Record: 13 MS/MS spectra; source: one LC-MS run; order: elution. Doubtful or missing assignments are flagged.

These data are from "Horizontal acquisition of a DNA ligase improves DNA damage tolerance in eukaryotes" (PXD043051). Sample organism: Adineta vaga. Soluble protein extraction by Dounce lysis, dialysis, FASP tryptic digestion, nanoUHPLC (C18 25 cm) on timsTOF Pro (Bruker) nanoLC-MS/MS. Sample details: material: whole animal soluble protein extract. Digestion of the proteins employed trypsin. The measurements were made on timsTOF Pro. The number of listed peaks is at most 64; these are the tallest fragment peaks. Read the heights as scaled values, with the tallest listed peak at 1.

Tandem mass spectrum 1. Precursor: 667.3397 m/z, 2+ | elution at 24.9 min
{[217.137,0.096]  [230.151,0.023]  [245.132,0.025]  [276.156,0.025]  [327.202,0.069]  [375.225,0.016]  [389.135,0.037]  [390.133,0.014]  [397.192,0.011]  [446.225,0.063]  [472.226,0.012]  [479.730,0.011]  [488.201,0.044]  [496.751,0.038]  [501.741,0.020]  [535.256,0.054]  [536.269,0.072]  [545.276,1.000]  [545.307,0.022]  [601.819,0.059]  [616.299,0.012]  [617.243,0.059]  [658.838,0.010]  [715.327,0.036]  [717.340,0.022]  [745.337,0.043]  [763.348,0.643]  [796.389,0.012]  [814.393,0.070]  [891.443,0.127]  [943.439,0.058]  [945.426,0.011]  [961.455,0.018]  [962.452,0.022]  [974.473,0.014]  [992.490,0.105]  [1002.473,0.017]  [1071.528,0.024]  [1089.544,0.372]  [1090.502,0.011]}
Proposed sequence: no reliable match

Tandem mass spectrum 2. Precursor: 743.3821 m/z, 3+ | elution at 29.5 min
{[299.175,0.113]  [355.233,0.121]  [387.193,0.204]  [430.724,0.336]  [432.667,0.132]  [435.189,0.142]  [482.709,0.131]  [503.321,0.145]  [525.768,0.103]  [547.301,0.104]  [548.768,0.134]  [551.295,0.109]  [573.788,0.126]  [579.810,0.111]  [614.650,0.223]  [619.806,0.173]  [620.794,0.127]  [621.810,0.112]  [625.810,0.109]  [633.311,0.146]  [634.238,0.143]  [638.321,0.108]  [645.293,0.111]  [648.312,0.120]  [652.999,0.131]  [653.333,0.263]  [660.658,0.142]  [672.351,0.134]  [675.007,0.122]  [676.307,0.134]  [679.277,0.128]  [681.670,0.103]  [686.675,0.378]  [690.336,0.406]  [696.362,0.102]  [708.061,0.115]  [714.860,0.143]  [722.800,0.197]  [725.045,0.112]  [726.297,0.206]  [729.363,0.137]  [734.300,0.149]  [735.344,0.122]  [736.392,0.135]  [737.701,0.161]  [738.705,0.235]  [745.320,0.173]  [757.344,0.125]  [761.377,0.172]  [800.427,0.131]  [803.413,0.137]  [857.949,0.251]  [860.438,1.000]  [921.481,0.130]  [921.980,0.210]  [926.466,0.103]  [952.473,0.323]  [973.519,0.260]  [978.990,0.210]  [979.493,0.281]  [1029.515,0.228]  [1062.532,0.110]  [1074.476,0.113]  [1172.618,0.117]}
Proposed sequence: GLTDQNQNK(+57.02)AQLGLGHAYSR
Estimated confidence: leaning, 75%
Not ruled out: none of these (doubtful, 25%)
Assignments: 387.193 is b4 | 430.724 is y8(2+) | 551.295 is y10(2+) | 633.311 is y5 | 652.999 is y17(3+) | 653.333 is y17(3+) 13C | 686.675 is y18(3+) | 690.336 is y6 | 736.392 is y13(2+) | 737.701 is p-NH3(3+) | 757.344 is b7 | 761.377 is b14-NH3(2+) | 800.427 is y14(2+) | 803.413 is y7 | 857.949 is b16-H2O(2+) | 860.438 is y8 | 921.481 is y16(2+) | 921.980 is y16(2+) 13C | 973.519 is y9 | 978.990 is y17(2+) | 979.493 is y17(2+) 13C | 1029.515 is y18(2+) | 1172.618 is y11

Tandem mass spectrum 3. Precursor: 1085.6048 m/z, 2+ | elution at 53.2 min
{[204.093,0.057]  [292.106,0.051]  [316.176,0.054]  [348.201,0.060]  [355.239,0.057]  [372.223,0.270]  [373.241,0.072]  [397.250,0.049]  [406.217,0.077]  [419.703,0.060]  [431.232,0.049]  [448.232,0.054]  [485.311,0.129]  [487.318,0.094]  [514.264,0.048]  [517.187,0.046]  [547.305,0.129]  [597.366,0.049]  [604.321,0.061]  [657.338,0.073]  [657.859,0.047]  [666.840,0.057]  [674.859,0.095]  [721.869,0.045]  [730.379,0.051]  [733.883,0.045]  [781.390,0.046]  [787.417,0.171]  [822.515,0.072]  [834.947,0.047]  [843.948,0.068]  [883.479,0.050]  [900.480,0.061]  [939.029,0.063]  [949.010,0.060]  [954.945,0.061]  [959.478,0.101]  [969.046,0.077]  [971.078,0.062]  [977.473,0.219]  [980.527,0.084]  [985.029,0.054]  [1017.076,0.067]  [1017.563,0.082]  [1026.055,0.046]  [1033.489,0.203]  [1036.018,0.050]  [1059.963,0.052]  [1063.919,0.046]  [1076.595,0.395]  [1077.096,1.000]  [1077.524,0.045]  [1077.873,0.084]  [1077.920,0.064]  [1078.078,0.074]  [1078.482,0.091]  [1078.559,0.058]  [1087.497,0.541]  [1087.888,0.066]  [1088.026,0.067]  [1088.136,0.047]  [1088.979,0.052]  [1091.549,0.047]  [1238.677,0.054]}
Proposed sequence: HPVNVGSNSPPGSVQIIIPQK at M+2
Estimated confidence: leaning, 75%
Not ruled out: none of these (doubtful, 25%)
Assignments: 316.176 is b3-H2O | 372.223 is y3 | 448.232 is b4 | 485.311 is y4 | 547.305 is b5 | 604.321 is b6 | 822.515 is y7-NH3

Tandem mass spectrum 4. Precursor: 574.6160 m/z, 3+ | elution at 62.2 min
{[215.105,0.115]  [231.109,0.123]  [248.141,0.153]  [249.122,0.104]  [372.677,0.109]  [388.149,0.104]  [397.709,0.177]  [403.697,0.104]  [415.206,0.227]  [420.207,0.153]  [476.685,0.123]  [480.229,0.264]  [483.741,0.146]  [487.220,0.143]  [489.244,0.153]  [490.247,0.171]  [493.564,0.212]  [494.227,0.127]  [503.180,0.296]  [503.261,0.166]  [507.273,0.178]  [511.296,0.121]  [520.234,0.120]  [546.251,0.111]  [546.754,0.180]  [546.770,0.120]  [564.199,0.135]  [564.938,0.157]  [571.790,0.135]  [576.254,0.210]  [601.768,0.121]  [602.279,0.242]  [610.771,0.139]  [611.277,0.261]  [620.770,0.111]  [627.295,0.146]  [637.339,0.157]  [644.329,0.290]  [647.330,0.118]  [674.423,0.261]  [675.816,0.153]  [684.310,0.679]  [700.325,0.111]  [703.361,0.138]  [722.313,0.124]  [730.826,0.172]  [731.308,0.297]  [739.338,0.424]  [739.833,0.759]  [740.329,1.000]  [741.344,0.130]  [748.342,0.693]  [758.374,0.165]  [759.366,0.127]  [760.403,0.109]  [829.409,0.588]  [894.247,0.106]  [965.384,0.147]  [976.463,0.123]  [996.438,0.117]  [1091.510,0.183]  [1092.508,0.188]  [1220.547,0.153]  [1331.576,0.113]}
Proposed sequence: LIQFEDFANHNAFR
Estimated confidence: confident, 99%
PTMs: none
Calculated mass: 1720.8322 Da
Error: -3.5 ppm
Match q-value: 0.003
Stretches of unproven order: N11-R14
Assignments: 415.206 is y7(2+) | 480.229 is y8-NH3(2+) | 490.247 is y4-NH3 | 507.273 is y4 | 546.251 is y9(2+) | 601.768 is y10-H2O(2+) | 610.771 is y10(2+) | 627.295 is y5-NH3 | 644.329 is y5 | 684.310 is y11(2+) | 739.338 is y12-H2O(2+) | 739.833 is y12-NH3(2+) | 740.329 is y12-NH3(2+) 13C | 741.344 is y6-NH3 | 748.342 is y12(2+) | 758.374 is y6 | 829.409 is y7 | 976.463 is y8 | 1091.510 is y9 | 1092.508 is y9 13C | 1220.547 is y10

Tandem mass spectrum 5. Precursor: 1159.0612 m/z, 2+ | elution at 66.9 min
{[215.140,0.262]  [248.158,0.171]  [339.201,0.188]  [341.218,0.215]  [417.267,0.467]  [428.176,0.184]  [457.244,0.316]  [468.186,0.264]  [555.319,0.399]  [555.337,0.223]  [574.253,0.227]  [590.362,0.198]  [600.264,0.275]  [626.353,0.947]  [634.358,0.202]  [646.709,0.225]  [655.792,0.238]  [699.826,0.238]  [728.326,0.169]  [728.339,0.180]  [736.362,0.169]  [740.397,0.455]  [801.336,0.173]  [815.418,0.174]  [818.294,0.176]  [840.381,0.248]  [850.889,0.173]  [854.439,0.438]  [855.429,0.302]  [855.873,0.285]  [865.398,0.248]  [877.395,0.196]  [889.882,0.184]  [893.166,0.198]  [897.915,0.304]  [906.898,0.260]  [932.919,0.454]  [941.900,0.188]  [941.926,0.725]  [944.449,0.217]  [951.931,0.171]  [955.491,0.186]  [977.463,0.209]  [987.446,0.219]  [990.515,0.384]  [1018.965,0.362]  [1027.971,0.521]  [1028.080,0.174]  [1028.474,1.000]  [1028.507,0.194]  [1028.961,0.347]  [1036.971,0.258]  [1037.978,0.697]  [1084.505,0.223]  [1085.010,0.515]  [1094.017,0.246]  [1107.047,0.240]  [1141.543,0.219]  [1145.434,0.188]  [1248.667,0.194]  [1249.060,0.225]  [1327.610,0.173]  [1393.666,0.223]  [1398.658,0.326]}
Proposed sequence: LVQDVANNTNEEAGDGTTAATIL
Estimated confidence: fairly confident, 90%
PTMs: none
Calculated mass: 2316.1081 Da
Error: -0.1 ppm
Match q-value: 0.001
Stretches of unproven order: L1-Q3, D4-V5, N10-E12, G14-A19, A20-L23
Assignments: 341.218 is b3 | 417.267 is y4 | 555.319 is b5 | 626.353 is b6 | 740.397 is b7 | 854.439 is b8 | 955.491 is b9 | 990.515 is y11 | 1327.610 is b12 | 1398.658 is b13

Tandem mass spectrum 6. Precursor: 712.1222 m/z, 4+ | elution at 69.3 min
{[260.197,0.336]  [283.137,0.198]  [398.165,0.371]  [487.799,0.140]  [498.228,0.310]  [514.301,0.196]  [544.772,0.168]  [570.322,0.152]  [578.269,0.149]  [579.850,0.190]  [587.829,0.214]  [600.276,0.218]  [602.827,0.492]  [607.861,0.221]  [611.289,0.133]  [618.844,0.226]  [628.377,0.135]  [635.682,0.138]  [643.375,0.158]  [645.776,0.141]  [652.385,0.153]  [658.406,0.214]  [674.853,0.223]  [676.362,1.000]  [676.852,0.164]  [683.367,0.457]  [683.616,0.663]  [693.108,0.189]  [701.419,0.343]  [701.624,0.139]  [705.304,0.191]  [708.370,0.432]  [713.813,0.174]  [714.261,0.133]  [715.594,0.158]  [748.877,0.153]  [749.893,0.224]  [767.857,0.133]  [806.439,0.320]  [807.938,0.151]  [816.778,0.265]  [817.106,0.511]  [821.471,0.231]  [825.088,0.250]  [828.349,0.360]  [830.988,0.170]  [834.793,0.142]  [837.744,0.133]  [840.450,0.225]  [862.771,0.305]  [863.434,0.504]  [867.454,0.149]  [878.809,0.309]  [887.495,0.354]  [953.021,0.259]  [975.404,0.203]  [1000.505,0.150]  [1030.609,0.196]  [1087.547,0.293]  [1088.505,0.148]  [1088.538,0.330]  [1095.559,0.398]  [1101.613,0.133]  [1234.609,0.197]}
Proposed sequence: DPNAPK(+57.02)RPLSAFFLFSQDERPDIK
Estimated confidence: doubtful, 35%
Not ruled out: none of these (leaning, 65%)
Assignments: 260.197 is y2 | 398.165 is b4 | 498.228 is int. DERP | 602.827 is b11(2+) | 628.377 is y5 | 676.362 is b12(2+) | 683.367 is y23(4+) | 683.616 is y23(4+) 13C | 749.893 is b13(2+) | 806.439 is b14(2+) | 816.778 is y20(3+) | 817.106 is y20(3+) 13C | 840.450 is y21(3+) | 862.771 is b22(3+) | 1000.505 is y8 | 1087.547 is y9 | 1234.609 is y10

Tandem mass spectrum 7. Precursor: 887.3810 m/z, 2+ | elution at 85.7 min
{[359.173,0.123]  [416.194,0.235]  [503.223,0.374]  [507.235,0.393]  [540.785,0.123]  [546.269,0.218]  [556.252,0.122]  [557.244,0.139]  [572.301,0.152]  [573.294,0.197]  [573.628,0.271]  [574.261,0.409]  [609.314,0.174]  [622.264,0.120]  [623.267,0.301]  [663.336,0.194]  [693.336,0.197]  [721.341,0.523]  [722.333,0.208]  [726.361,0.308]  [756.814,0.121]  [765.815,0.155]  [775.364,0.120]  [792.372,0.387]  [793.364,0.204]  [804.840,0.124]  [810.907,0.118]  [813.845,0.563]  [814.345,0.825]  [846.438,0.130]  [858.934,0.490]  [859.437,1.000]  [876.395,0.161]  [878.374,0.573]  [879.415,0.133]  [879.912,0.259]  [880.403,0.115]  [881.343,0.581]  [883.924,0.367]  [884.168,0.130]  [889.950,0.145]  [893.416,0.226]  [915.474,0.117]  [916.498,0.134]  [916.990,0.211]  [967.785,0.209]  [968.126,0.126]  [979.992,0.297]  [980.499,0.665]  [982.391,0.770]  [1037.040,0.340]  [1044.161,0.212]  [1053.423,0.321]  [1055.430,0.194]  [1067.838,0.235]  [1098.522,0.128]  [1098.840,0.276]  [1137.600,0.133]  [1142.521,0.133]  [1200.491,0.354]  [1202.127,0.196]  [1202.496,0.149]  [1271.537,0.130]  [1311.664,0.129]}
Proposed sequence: FPNGSAFATGSDDATC(+57.02)R
Estimated confidence: confident, 99%
PTMs: carbamidomethylation on C16
Calculated mass: 1772.7424 Da
Error: +2.8 ppm
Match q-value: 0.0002
Stretches of unproven order: P2-N3, G10-D12, A14-R17
Assignments: 359.173 is b3 | 416.194 is b4 | 503.223 is b5 | 507.235 is y4 | 546.269 is a6 | 556.252 is b6-H2O | 557.244 is b6-NH3 | 574.261 is b6 | 622.264 is y5 | 693.336 is a7 | 721.341 is b7 | 756.814 is y15-NH3(2+) | 792.372 is b8 | 804.840 is y16-H2O(2+) | 813.845 is y16(2+) | 814.345 is y16(2+) 13C | 876.395 is b9-NH3 | 878.374 is p-H2O(2+) | 881.343 is y8 | 893.416 is b9 | 982.391 is y9 | 1053.423 is y10 | 1200.491 is y11 | 1271.537 is y12

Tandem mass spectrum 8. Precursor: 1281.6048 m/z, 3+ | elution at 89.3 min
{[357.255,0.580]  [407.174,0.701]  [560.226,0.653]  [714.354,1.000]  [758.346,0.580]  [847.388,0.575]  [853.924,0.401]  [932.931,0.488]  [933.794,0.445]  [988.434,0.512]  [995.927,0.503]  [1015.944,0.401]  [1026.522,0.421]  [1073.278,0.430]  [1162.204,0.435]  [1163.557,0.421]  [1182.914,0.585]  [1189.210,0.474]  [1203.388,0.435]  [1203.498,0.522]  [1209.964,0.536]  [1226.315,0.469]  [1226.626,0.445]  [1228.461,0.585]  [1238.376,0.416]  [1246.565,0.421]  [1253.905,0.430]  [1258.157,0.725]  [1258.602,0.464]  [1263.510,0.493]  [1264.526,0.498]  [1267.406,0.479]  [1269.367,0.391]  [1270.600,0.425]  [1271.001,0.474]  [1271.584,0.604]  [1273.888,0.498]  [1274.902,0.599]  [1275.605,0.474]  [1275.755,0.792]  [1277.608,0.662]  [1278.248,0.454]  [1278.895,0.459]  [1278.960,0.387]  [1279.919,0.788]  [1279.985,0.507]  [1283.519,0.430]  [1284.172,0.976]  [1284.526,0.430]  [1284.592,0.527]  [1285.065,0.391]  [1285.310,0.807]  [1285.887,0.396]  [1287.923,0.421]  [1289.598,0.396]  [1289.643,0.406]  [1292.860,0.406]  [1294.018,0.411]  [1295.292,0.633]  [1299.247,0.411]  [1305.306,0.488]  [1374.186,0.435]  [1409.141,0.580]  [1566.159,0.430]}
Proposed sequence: IMRPTDVPDQGLLC(+57.02)DLLWSDPDKEVNGWGENDR at M+2
Estimated confidence: doubtful, 30%
Not ruled out: IMRPTDVPDQGLLC(+57.02)DLLWSDPDKEVN(+0.98)GWGENDR at M+1 (doubtful, 15%); IMRPTDVPDQ(+0.98)GLLC(+57.02)DLLWSDPDKEVNGWGENDR at M+1 (doubtful, 5%); none of these (tentative, 50%)
Assignments under the best match: 714.354 is b6 | 758.346 is y13(2+) | 1163.557 is b20(2+)

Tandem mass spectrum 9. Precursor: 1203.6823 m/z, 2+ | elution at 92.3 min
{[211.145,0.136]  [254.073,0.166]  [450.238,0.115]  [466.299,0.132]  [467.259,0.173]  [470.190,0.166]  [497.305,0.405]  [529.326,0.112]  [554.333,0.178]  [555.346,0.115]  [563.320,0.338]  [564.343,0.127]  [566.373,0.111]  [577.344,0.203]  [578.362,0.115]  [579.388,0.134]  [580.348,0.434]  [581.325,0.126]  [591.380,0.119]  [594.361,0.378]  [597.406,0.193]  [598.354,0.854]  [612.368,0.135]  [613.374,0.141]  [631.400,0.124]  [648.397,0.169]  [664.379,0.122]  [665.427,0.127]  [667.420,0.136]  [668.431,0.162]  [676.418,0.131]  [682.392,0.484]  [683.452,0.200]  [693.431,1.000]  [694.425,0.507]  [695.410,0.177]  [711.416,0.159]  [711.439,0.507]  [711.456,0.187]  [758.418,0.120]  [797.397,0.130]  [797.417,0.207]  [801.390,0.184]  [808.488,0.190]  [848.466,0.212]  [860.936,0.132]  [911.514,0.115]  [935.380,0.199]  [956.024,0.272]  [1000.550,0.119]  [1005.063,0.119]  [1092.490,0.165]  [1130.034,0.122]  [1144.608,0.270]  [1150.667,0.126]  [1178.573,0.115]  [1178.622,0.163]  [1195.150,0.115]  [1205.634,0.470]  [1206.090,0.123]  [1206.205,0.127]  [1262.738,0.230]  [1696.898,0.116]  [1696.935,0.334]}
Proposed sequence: LLNGVTIPQGGVLPHIN(+0.98)QFLFK
Estimated confidence: fairly confident, 90%
PTMs: deamidation on N17
Calculated mass: 2405.3471 Da
Error: +1.2 ppm
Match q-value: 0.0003
Stretches of unproven order: L1-G4, Q9-L13, P14-I16, L20-K22
Assignments: 211.145 is int. IP | 497.305 is b5 | 554.333 is y4 | 580.348 is b6-H2O | 581.325 is b6-NH3 | 598.354 is b6 | 682.392 is y5 | 693.431 is b7-H2O | 711.439 is b7 | 797.417 is y6 | 808.488 is b8 | 848.466 is y15(2+) | 1000.550 is b19(2+) | 1005.063 is y18(2+) | 1144.608 is y9 | 1262.738 is b13

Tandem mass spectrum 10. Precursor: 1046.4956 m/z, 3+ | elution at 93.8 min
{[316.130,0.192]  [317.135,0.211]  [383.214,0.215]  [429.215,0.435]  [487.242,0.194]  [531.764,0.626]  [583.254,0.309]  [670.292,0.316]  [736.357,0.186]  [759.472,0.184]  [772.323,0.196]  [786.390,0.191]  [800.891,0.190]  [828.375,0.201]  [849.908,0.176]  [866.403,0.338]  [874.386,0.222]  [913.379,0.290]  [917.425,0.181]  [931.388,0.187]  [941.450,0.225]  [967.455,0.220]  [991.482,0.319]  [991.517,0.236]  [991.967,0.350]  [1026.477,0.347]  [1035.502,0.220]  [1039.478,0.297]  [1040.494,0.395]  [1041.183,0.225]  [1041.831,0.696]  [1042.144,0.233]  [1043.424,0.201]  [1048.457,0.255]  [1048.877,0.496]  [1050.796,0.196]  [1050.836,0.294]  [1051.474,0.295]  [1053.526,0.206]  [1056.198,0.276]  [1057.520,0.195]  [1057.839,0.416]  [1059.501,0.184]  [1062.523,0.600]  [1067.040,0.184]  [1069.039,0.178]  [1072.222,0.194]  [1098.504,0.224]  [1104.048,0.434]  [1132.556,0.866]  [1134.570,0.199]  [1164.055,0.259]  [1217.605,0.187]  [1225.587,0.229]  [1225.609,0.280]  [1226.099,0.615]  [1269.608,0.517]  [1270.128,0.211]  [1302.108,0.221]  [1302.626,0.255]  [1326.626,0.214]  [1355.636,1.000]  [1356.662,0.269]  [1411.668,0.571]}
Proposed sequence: EWLGDSWGILFSHPADYTPVC(+57.02)TTELSR
Estimated confidence: fairly confident, 90%
PTMs: carbamidomethylation on C21
Calculated mass: 3136.4600 Da
Error: +1.6 ppm
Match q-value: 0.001
Stretches of unproven order: E1-W2, G4-S6, I9-F11, S12-D16, Y17-T18, P19-V20, C21-R27
Assignments: 316.130 is b2 | 429.215 is b3 | 487.242 is y4-NH3 | 531.764 is y9(2+) | 583.254 is b5-H2O | 670.292 is b6-H2O | 866.403 is y7 | 874.386 is b7 | 913.379 is b8-H2O | 917.425 is y16(2+) | 931.388 is b8 | 941.450 is y25(3+) | 1026.477 is b9-H2O | 1040.494 is p-H2O(3+) | 1062.523 is y9 | 1104.048 is y19(2+) | 1132.556 is y20(2+) | 1225.587 is y21(2+) | 1226.099 is y21(2+) 13C | 1326.626 is y11 | 1411.668 is y25(2+)

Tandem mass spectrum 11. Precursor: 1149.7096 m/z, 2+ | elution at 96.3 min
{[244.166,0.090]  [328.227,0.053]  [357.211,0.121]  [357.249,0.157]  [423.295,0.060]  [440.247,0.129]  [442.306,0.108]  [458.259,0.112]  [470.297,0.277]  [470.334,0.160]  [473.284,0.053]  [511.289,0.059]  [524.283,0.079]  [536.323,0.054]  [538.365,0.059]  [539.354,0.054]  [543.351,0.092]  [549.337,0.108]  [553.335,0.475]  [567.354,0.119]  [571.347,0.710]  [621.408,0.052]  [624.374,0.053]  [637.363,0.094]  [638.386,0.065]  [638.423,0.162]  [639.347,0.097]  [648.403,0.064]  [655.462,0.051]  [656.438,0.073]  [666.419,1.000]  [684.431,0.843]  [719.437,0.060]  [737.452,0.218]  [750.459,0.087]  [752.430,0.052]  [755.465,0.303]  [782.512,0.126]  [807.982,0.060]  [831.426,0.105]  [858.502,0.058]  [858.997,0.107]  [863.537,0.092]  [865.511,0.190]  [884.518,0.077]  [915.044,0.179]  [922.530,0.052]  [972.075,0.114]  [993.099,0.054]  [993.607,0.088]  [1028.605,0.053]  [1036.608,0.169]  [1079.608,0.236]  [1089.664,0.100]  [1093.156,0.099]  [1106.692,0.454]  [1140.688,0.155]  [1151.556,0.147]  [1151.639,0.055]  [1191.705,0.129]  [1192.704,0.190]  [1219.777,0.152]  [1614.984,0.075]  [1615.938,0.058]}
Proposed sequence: LLSGVTIAQ(-17.03)GGVLPNIQAILLPK
Estimated confidence: doubtful, 30%
Not ruled out: none of these (leaning, 70%)
Assignments: 244.166 is y2 | 357.211 is int. LSGV | 357.249 is y3 | 442.306 is a5 | 470.297 is b5 | 470.334 is y4 | 524.283 is int. PNIQA | 543.351 is a6 | 553.335 is b6-H2O | 571.347 is b6 | 637.363 is int. PNIQAI | 656.438 is a7 | 666.419 is b7-H2O | 684.431 is b7 | 737.452 is b8-H2O | 755.465 is b8 | 782.512 is y7 | 807.982 is y16(2+) | 915.044 is y18(2+) | 993.099 is y20(2+) | 993.607 is y20(2+) 13C | 1036.608 is y21(2+) | 1079.608 is b12 | 1089.664 is y10-NH3 | 1093.156 is y22(2+) | 1106.692 is y10 | 1140.688 is p-H2O(2+) | 1192.704 is b13 | 1219.777 is y11

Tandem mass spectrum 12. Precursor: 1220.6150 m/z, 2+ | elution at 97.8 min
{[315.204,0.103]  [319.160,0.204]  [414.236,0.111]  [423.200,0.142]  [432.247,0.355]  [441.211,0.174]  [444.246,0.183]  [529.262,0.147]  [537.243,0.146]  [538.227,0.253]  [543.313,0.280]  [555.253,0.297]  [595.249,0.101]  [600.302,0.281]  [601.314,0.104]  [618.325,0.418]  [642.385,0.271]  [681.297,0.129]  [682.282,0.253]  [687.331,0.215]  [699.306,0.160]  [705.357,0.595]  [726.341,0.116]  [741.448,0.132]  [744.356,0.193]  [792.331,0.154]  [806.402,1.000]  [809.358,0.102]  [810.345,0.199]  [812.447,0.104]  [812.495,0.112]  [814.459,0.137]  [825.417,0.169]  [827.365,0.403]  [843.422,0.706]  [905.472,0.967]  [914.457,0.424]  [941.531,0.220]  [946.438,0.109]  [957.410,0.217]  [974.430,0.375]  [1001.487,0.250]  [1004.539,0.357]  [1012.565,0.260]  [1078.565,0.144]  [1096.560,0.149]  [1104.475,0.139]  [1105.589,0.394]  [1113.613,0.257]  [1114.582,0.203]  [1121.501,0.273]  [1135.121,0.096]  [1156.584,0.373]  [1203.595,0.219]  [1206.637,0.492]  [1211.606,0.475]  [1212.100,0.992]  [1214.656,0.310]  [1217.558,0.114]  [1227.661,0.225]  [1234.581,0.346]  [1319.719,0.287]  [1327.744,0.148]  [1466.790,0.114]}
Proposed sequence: AGPNTNGSQFFITTVVTSWLDGK
Estimated confidence: confident, 99%
PTMs: none
Calculated mass: 2439.2070 Da
Error: +3.4 ppm
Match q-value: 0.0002
Stretches of unproven order: A1-G2, P3-T5, G7-S8, D21-K23
Assignments: 319.160 is y3 | 414.236 is y4-H2O | 423.200 is b5-H2O | 432.247 is y4 | 441.211 is b5 | 537.243 is b6-H2O | 538.227 is b6-NH3 | 555.253 is b6 | 595.249 is b7-NH3 | 618.325 is y5 | 681.297 is b8-H2O | 682.282 is b8-NH3 | 699.306 is b8 | 705.357 is y6 | 806.402 is y7 | 809.358 is b9-H2O | 810.345 is b9-NH3 | 827.365 is b9 | 905.472 is y8 | 946.438 is a10 | 957.410 is b10-NH3 | 974.430 is b10 | 1004.539 is y9 | 1104.475 is b11-NH3 | 1105.589 is y10 | 1121.501 is b11 | 1156.584 is y21(2+) | 1206.637 is y11 | 1211.606 is p-H2O(2+) | 1212.100 is p-NH3(2+) | 1217.558 is b12-NH3 | 1234.581 is b12 | 1319.719 is y12 | 1466.790 is y13

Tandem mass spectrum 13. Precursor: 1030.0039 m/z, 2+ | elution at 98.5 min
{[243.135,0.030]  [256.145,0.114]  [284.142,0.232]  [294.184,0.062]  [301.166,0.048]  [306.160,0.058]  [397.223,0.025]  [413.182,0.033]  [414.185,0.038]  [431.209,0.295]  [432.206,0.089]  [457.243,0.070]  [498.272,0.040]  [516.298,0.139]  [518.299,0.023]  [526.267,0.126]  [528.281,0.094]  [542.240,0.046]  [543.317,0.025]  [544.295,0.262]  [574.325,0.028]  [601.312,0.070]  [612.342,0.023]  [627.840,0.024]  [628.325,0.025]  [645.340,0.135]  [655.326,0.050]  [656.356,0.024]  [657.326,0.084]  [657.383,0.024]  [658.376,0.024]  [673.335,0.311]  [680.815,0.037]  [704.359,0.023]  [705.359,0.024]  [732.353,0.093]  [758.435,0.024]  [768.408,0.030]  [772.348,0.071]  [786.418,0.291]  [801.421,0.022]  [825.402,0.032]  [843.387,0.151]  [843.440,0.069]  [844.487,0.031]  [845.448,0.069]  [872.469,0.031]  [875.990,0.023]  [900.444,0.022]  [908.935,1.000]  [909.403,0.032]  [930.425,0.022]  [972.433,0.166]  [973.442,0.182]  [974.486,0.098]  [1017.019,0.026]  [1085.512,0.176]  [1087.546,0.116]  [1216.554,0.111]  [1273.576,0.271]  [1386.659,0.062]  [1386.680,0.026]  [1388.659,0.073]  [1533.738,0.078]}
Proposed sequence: no peptide assigned